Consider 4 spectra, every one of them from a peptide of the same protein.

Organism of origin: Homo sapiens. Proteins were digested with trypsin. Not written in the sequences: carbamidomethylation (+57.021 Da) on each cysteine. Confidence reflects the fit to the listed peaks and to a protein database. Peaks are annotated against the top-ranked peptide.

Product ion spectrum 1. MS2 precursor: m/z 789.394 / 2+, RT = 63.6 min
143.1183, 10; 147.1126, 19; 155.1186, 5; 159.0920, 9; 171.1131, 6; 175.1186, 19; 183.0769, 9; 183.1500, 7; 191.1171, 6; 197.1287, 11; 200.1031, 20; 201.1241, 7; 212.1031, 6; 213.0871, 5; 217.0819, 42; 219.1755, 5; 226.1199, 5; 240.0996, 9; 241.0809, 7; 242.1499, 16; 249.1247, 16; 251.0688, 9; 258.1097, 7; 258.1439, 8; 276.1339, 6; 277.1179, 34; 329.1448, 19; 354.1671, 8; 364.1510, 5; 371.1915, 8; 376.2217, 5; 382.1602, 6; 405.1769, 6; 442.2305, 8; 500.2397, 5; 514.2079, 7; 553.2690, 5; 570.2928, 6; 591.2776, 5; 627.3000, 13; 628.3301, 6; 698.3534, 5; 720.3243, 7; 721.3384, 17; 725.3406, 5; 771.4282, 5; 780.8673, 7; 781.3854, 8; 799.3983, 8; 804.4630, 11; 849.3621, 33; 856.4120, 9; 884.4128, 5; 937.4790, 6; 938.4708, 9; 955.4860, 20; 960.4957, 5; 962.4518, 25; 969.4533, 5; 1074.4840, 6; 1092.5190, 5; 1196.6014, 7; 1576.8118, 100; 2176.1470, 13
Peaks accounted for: 217.08 = y2-H2O | 200.10 = b2 | 955.49 = b9 | 329.14 = b3 | 242.15 = internal LGA | 938.47 = b9-NH3 | 183.08 = b2-NH3 | 856.41 = b8 | 442.23 = b4 | 258.14 = internal TGV | 371.19 = internal QEL | 799.40 = b7 | 781.39 = b7-H2O | 780.87 = precursor-NH3²⁺ | 276.13 = internal GAF | 570.29 = b5 | 405.18 = internal GAFE | 937.48 = b9-H2O | 382.16 = y3 | 364.15 = y3-H2O | 553.27 = b5-NH3 | 698.35 = b6
What it could be:
#1 AQELQQTGVLGAFES | secure, 99%

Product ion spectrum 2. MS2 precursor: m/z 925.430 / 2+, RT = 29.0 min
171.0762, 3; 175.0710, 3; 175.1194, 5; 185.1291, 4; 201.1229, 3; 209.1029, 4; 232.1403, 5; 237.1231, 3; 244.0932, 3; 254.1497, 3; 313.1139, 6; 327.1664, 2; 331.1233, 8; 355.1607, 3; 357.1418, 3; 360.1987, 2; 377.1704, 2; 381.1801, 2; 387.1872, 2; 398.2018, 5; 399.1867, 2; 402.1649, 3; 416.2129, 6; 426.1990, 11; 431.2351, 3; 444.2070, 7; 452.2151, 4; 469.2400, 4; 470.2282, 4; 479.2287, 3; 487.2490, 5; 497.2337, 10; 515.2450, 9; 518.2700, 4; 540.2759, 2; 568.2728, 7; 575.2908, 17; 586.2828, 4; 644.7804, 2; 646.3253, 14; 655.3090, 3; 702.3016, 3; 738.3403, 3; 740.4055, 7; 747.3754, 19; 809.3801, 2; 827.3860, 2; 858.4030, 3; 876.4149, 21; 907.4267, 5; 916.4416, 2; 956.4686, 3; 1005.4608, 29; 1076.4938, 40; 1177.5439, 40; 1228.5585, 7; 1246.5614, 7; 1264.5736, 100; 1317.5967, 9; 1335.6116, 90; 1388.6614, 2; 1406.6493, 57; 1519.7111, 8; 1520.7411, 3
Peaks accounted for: 1264.57 = y13 | 1335.61 = y14 | 1406.65 = y15 | 1177.54 = y12 | 1076.49 = y11 | 1005.46 = y10 | 876.41 = y9 | 747.38 = y8 | 575.29 = y6 | 646.33 = y7 | 426.20 = b5-H2O | 497.23 = b6-H2O | 1317.60 = y14-H2O | 515.25 = b6 | 331.12 = b4 | 568.27 = b7-H2O | 1246.56 = y13-H2O | 444.21 = b5 | 416.21 = a5 | 313.11 = b4-H2O | 175.12 = y1 | 232.14 = y2 | 487.25 = a6 | 586.28 = b7 | 185.13 = internal LA | 518.27 = y5 | 858.40 = y9-H2O | 201.12 = internal SL | 655.31 = b8-H2O | 431.24 = y4 | 244.09 = b3 | 360.20 = y3 | 827.39 = b10-H2O | 387.19 = internal N(+0.98)SLA
What it could be:
#1 AGN(+0.98)SLAASTAEETAGSAQGR | probable, 95%

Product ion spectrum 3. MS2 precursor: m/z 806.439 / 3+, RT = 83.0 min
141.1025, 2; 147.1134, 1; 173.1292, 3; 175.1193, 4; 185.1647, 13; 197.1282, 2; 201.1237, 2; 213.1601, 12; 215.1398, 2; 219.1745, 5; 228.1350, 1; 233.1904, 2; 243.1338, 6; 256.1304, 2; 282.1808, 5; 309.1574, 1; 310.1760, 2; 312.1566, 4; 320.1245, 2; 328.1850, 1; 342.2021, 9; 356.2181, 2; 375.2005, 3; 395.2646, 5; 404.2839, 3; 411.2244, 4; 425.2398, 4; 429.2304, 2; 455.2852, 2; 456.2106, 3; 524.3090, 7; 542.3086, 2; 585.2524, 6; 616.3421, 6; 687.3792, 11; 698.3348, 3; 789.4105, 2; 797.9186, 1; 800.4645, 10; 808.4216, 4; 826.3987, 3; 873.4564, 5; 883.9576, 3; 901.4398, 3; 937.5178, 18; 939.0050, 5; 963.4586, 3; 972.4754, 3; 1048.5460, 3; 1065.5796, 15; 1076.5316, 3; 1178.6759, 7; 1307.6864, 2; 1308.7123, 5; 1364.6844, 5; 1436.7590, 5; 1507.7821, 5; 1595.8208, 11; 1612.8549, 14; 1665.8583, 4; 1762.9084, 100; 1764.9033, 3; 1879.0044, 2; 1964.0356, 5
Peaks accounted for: 1762.91 = y17 | 937.52 = y9 | 1065.58 = y10 | 185.16 = a2 | 213.16 = b2 | 687.38 = y7 | 800.46 = y8 | 342.20 = b3 | 524.31 = b5-H2O | 1178.68 = y11 | 585.25 = internal PASAEQ(+0.98) | 243.13 = internal LE | 616.34 = y6 | 873.46 = y17-NH3²⁺ | 282.18 = internal IPA | 1436.76 = y13 | 1507.78 = y14 | 1665.86 = y16 | 175.12 = y1 | 1048.55 = y10-NH3 | 375.20 = y3 | 456.21 = internal PASAE | 173.13 = internal LS-CO | 201.12 = internal LS | 215.14 = internal LE-CO | 256.13 = internal PAS | 455.29 = b4 | 1307.69 = y12 | 542.31 = b5 | 789.41 = y15-NH3²⁺ | 356.22 = internal LEL | 797.92 = y15²⁺
What it could be:
#1 VLELSIPASAEQ(+0.98)IQHLAGAIAER | secure, 98%

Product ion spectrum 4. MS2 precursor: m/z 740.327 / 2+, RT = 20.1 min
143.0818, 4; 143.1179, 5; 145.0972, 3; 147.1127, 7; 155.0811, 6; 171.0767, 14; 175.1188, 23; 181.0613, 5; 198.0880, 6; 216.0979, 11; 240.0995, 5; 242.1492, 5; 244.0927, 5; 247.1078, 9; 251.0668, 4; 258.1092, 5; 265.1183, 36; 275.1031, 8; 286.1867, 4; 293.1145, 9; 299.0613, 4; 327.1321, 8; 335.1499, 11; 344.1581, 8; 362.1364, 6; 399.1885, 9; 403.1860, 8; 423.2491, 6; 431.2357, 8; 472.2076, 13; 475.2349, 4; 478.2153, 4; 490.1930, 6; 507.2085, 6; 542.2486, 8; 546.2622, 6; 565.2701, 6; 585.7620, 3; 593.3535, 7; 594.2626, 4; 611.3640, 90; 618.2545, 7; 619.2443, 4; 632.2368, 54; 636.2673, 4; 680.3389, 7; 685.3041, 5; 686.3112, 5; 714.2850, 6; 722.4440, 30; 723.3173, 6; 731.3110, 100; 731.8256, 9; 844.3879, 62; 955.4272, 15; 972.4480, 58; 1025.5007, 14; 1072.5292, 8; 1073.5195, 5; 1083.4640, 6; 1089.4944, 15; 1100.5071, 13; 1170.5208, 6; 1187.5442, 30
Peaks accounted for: 731.31 = y5 | 844.39 = y6 | 972.45 = y7 | 632.24 = y4 | 265.12 = a2 | 1187.54 = y9 | 175.12 = y1 | 955.43 = y7-NH3 | 472.21 = y3 | 1100.51 = y8 | 335.15 = y2 | 216.10 = internal SQ | 293.11 = b2 | 731.83 = precursor-NH3²⁺ | 542.25 = y8-NH3²⁺ | 275.10 = b2-H2O | 344.16 = internal SQQ | 618.25 = b5-H2O | 198.09 = internal SQ-H2O | 490.19 = b4-H2O | 1083.46 = y8-NH3 | 1170.52 = y9-NH3 | 362.14 = b3-H2O | 714.29 = y5-NH3 | 242.15 = internal QI | 636.27 = b5 | 619.24 = b5-NH3 | 594.26 = y9²⁺ | 478.22 = y7-NH3²⁺ | 585.76 = y9-NH3²⁺
What it could be:
#1 EYSQQIVCHCR | secure, 99%

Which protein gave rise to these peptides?
Laminin subunit beta-2 (LAMB2, P55268).